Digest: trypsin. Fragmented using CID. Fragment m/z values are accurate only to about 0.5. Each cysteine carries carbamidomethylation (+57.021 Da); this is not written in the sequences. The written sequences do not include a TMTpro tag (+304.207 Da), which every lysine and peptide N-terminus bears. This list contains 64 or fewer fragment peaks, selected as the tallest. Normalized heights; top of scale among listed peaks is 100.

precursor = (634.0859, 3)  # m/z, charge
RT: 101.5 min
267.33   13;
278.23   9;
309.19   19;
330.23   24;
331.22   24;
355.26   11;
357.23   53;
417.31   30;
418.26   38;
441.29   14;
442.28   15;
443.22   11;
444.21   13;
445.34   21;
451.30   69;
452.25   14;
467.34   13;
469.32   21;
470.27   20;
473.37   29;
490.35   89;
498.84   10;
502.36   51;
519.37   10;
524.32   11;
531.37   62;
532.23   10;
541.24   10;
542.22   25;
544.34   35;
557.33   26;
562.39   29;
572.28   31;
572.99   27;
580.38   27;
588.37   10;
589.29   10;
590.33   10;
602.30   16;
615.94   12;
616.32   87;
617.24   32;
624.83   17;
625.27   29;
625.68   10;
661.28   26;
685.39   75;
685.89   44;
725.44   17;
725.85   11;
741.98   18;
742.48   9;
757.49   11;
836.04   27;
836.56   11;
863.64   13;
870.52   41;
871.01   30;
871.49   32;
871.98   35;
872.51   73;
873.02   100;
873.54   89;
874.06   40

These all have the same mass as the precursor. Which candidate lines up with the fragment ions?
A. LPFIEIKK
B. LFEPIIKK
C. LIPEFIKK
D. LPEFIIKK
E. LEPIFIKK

(C)
Matched fragment ions of the b and y series: 6 for A, 6 for B, 10 for C, 6 for D and 8 for E.

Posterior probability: 0.99
Peak identities:
* 451.30 = y1+
* 572.28 = y4++
* 685.39 = y6++
* 741.98 = y7++
* 418.26 = b1+
* 531.37 = b2+
* 757.49 = b4+
* 725.44 = b7++
* 452.25 = y1+ isotope
* 532.23 = b2+ isotope